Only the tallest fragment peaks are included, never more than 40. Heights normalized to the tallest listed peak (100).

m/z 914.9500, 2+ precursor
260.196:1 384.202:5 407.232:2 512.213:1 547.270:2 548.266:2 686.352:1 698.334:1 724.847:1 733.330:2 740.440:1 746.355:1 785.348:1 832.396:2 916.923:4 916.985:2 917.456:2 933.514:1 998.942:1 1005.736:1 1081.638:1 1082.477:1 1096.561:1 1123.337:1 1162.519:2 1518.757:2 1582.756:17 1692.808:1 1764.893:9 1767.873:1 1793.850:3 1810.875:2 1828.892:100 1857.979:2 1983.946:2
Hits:
- FVHYGEVTNDFIM[Oxidation]LK	0.99
Calculated mass: 1827.8866 Da
Precursor mass error: -0.6 ppm
Backbone bonds with an ion: 8 of 14
Termini: one end was not made by the enzyme
Peak annotations: 260.196 -> y2 | 407.232 -> y3 | 1096.561 -> y9 | 1582.756 -> y13 | 384.202 -> b3 | 547.270 -> b4 | 733.330 -> b6 | 832.396 -> b7 | 1162.519 -> b10 | 785.348 -> b13 2+ | 1518.757 -> y13-CH4SO | 1828.892 -> p

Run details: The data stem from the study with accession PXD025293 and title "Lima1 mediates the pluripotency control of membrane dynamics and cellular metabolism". Organism of origin: Mus musculus. Recorded for this sample: treatment: proximity-dependent biotinylation of Lima1 interactors; extract: anti-biotin antibody enrichment of biotinylated peptides. Proteolysis: trypsin. Analysis was carried out on timsTOF Pro. Note that fragments of known charge are reported as if singly charged.